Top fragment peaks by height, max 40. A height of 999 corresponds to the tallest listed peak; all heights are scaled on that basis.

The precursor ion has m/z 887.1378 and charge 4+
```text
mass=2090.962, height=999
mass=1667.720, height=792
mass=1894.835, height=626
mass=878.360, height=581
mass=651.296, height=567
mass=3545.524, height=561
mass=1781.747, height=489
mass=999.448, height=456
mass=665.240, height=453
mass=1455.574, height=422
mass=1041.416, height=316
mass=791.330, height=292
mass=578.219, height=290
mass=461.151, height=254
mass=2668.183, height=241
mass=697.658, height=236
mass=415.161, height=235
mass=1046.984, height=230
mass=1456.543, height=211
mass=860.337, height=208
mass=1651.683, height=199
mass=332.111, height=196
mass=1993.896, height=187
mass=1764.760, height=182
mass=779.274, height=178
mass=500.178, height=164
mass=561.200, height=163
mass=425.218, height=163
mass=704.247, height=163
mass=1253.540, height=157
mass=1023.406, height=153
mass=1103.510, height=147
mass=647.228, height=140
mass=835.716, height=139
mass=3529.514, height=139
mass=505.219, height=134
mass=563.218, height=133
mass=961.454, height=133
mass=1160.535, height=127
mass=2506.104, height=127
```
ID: SDEEGFGGVYGQNDPVLNPGTEM[Oxidation]HPNHPEYDK (prob. 0.99)
PTMs: oxidation on M23
Molecular formula: C152H217N41O56S
Precursor error: +3.0 ppm
Share of listed intensity explained: 81%
Bond coverage: 16 of 31
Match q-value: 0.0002
Observed mass: 3544.522 Da
Stretches of unproven order: S1-E3, G5-F6, G11-Q12, P19-G20, T21-H24, P25-H27, P28-K32
Peak assignments: 651.296 (y5); 999.448 (y8); 505.219 (y12 3+); 1667.720 (y14); 1781.747 (y15); 1894.835 (y16); 1993.896 (y17); 2090.962 (y18); 697.658 (y18 3+); 1103.510 (y19 2+); 1160.535 (y20 2+); 835.716 (y22 3+); 2668.183 (y23); 332.111 (b3); 461.151 (b4); 665.240 (b6); 779.274 (b8); 878.360 (b9); 1041.416 (b10); 1455.574 (b14); 1651.683 (b16); 1764.760 (b17); 647.228 (b6-H2O); 704.247 (b7-H2O); 860.337 (b9-H2O); 1023.406 (b10-H2O); 3545.524 (p); 415.161 (int. GQND)

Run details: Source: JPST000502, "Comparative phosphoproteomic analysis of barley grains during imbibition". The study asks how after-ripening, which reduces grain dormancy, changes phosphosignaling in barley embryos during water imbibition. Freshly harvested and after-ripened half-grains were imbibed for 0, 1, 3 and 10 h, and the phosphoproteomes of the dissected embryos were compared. Sample conditions: organism: Hordeum vulgare; strain: Golden Promise; material: embryo; extract: phosphopeptide enrichment (HAMMOC, titania). Cleaved with trypsin. Acquired on TripleTOF 5600.